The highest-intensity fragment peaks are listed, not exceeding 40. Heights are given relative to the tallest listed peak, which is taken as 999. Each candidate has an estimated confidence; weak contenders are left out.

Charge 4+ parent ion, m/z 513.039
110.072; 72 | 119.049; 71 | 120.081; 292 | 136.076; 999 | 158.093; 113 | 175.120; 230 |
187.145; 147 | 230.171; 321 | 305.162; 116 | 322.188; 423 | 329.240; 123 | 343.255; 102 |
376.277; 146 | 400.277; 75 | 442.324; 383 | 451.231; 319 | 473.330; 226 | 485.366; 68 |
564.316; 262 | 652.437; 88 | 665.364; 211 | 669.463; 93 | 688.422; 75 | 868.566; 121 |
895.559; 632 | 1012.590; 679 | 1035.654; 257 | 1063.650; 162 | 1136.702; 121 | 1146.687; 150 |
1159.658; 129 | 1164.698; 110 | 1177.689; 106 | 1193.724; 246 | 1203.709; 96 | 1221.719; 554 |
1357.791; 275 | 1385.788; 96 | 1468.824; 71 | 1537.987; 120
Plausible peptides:
1. [+229.1629]-LVARPEPATGYTLEFR (prob. 99%)
Mods: a TMT 6/10/11-plex tag on the N-terminus
Formula: C91[13C]4H150N23[15N]O26
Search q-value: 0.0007
Precursor neutral mass: 2048.127 Da
Stretches of unproven order: A3-R4, P5-E6, P7-A8
Peak assignments: 136.076 (imm(Y)), 895.559 (b6), 1221.719 (b10), 322.188 (y2), 442.324 (b2), 230.171 (intact tag), 451.231 (y3), 120.081 (imm(F)), 564.316 (y4), 1035.654 (a8), 1193.724 (a10), 175.120 (y1), 665.364 (y5), 1063.650 (b8), 1146.687 (b9-H2O), 1136.702 (a9), 305.162 (y2-NH3), 158.093 (y1-NH3), 1164.698 (b9), 343.255 (b1), 1203.709 (b10-H2O), 669.463 (b4), 652.437 (b4-NH3), 485.366 (a3)

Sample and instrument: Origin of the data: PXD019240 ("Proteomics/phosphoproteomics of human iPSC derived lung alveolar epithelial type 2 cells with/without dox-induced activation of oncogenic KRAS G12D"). The sample was sourced from Homo sapiens. The sample: strain: iPSC line with NKX2-1 GFP and SFTPC tdTomato reporters; material: iPSC-derived alveolar epithelial type 2 cells; genotype: doxycycline-inducible KRAS G12D in AAVS1; extract: whole proteome; tmt mix: doxycycline vs vehicle. Enzyme used for proteolysis: trypsin. Acquisition was done on Q Exactive HF-X. Multiply charged fragments may be listed at their singly charged m/z, since the data were charge-deconvoluted.